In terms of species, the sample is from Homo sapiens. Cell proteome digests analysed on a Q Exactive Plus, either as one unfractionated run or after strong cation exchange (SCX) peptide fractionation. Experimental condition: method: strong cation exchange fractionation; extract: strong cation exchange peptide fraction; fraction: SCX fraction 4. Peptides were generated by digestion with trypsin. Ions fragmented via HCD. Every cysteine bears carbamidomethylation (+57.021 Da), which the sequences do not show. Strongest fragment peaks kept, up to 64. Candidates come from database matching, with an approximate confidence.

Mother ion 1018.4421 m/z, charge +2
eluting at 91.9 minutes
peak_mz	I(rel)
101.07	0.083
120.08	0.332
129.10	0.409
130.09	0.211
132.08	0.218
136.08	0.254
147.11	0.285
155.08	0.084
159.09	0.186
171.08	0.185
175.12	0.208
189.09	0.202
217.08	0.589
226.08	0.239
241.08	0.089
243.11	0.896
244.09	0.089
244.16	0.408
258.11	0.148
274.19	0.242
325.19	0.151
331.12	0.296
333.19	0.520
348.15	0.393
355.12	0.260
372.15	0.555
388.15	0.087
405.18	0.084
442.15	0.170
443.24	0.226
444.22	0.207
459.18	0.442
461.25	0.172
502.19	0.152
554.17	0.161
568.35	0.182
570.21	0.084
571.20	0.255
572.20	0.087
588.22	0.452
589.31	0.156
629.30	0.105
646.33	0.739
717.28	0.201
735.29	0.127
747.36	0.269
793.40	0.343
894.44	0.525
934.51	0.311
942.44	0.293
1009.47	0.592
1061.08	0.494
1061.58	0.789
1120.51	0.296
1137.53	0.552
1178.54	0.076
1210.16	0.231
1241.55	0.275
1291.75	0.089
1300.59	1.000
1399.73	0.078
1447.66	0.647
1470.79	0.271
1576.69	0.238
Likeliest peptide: SENQEFYQDTFGQQWK as its M+1 isotope [0.90]
Intensity explained: 68%; Bonds covered: 14 of 15; Protein's organism: Homo sapiens; Measured neutral mass: 2034.870 Da (M+1 peak); Order not shown by the fragments: S1-E2
Matched peaks: y1 +K = 147.11, y2 +W = 333.19, y3 +Q = 461.25, y4 +Q = 589.31, y5 +G = 646.33, y6 +F = 793.40, y7 +T = 894.44, y8 +D = 1009.47, y9 +Q = 1137.53, y10 +Y = 1300.59, y11 +F = 1447.66, y12 +E = 1576.69, b2 +SE = 217.08, b3 +N = 331.12, b4 +Q = 459.18, b5 +E = 588.22, b6 +F = 735.29, y1-18 = 129.10, y1-17 = 130.09, y3-18 = 443.24, y3-17 = 444.22, y5-17 = 629.30, y9-17 = 1120.51, b4-17 = 442.15, b5-18 = 570.21, b5-17 = 571.20, b6-18 = 717.28, a2 = 189.09, internal-EN-18 = 226.08, internal-NQ = 243.11, internal-EN = 244.09, internal-QE = 258.11, internal-ENQ = 372.15, internal-QEF = 405.18, Imm-Q = 101.07, Imm-F = 120.08, Imm-Y = 136.08, Imm-W = 159.09